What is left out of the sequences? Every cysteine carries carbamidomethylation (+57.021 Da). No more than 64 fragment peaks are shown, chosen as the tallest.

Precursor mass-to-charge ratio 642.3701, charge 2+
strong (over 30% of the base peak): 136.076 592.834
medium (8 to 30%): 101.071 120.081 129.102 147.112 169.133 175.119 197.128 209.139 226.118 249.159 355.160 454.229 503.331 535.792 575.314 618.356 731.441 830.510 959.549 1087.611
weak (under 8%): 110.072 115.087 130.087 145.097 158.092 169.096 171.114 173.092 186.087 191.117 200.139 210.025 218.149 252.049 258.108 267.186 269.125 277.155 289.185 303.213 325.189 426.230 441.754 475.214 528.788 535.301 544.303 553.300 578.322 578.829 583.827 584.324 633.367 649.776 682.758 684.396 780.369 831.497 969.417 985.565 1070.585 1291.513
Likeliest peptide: VPQEVIDSIRK [99%]
Precursor mass error: +0.9 ppm | Bonds covered: 9 of 10 | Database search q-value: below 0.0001 | Protein's organism: Marchantia polymorpha | Observed mass: 1282.726 Da
Identified fragments:
m/z 101.07: imm. Q
m/z 129.10: y1-H2O
m/z 130.09: y1-NH3
m/z 147.11: y1
m/z 169.13: a2
m/z 197.13: b2
m/z 226.12: internal PQ
m/z 258.11: internal QE
m/z 303.21: y2
m/z 325.19: b3
m/z 355.16: internal PQE
m/z 454.23: b4
m/z 503.33: y4
m/z 535.30: y9-H2O(2+)
m/z 535.79: y9-NH3(2+)
m/z 544.30: y9(2+)
m/z 553.30: b5
m/z 583.83: y10-H2O(2+)
m/z 584.32: y10-NH3(2+)
m/z 592.83: y10(2+)
m/z 618.36: y5
m/z 633.37: p-H2O(2+)
m/z 731.44: y6
m/z 830.51: y7
m/z 959.55: y8
m/z 1070.59: y9-NH3
m/z 1087.61: y9

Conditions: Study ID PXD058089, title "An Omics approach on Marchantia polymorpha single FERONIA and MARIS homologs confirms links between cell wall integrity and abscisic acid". The sample originates from Marchantia polymorpha. Experimental condition: run type: fraction series; material: thallus with rhizoids; pooled conditions: Tak-1, Tak-2, Mpfer-1, Mpmri-1; extract: strong cation exchange fractionation; fraction: SCX fraction 8. The sample was digested using trypsin. Recorded with HCD fragmentation (instrument: Q Exactive Plus).